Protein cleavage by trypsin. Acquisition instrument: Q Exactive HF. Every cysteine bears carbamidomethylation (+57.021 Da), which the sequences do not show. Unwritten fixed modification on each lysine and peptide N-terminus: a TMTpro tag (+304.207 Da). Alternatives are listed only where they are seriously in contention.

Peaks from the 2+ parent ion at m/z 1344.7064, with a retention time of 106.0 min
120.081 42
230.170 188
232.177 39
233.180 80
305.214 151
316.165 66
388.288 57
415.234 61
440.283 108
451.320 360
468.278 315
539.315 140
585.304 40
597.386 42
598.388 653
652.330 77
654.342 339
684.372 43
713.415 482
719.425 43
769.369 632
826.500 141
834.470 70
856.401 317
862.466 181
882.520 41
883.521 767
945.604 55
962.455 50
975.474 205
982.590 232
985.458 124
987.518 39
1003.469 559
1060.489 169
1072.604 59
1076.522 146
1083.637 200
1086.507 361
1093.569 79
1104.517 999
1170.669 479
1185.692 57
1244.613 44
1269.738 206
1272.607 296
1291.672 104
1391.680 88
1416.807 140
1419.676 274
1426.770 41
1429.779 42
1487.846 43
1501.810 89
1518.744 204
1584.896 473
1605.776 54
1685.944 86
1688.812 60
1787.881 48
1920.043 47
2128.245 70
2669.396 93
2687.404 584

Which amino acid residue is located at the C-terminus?
Lysine (K)

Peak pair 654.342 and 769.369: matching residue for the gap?
A gap of 115.027 fits aspartate (D), residue mass 115.027.

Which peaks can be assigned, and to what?
y1 (451.320), y2 (598.388), y3 (713.415), y4 (826.500), y5 (883.521), y6 (982.590), y7 (1083.637), y8 (1170.669), y9 (1269.738), y10 (1416.807), y11 (1487.846), y12 (1584.896), y13 (1685.944), y15 (1920.043), b1 (468.278), b2 (539.315), b3 (654.342), b4 (769.369), b5 (856.401), b6 (1003.469), b7 (1104.517), b9 (1272.607), b10 (1419.676), b11 (1518.744), b12 (1605.776), y13-H2O²⁺ (834.470), b6-H2O (985.458), b7-H2O (1086.507), b13-H2O (1688.812), b14-H2O (1787.881), a1 (440.283), a6 (975.474), a7 (1076.522), a9 (1244.613), a10 (1391.680), internal PAF (316.165), internal PAFV (415.234), immonium F (120.081), cleaved tag (305.214)

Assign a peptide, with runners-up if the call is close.
YADDSFTPAFVSTVGIDFK
Estimated confidence: 0.99

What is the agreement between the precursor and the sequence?
The m/z calculates to 1344.7063, so the error is +0.1 ppm.

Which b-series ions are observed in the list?
b1, b2, b3, b4, b5, b6, b7, b9, b10, b11 and b12.

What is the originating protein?
Ras-related protein Rab-3A (Rab3a, P63012), residues 42 to 60 (other genes whose proteins hold it: 1).